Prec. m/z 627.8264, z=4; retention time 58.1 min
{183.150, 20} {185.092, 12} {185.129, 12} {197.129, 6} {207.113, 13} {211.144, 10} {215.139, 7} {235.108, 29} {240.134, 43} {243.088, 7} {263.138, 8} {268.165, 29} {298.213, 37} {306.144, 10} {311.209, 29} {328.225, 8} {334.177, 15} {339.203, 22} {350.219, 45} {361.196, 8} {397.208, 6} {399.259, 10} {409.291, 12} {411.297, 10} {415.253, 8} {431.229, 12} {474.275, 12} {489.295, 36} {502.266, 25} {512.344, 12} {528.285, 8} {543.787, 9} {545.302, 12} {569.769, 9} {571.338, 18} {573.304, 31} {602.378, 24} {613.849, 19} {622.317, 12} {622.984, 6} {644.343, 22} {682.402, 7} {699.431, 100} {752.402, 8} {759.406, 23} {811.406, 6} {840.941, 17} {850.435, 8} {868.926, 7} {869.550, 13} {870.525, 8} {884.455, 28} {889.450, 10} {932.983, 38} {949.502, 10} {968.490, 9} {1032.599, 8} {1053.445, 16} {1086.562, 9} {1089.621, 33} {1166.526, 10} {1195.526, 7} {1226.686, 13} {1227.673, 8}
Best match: APAVYAAPSYGYAHGYGIPIWRK [firm]
Molecular formula: C121H170N30O29 | Mass error: +0.6 ppm | Matched intensity: 70% | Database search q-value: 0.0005 | Source protein: Uncharacterized protein (HERILL_LOCUS4010, A0A7R8UHX2) | Position in protein: 58-80 | Organism: Hermetia illucens | Order taken from the database: A1-A3, G11-A13, Y16-I18, W21-K23
Peaks accounted for: int IP-CO 183.150, int PS 185.092, int YA-CO 207.113, int IP 211.144, int YA 235.108, b3 240.134, int VY 263.138, int PAV 268.165, int YAA 306.144, a4 311.209, int AVY 334.177, b4 339.203, y5++ 350.219, int PAVY 431.229, a5 474.275, y3 489.295, b5 502.266, b6 573.304, y4 602.378, y10++ 613.849, y16+++ 622.317, b7 644.343, y5-NH3 682.402, y5 699.431, y13++ 759.406, y14++ 840.941, y15++ 884.455, y16++ 932.983, y17++ 968.490, y8 1032.599, y9 1089.621, y10 1226.686

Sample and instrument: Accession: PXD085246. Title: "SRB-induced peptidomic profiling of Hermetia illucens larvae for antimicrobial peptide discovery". The sample comes from Hermetia illucens. Conditions of this sample: material: whole larvae; time: fifth-instar larvae, 24 h after challenge; treatment: untreated control; extract: 8 M urea lysate, ultrafiltration filtrate (peptides). Protease: none. MS/MS on Q Exactive HF-X, fragmentation by HCD.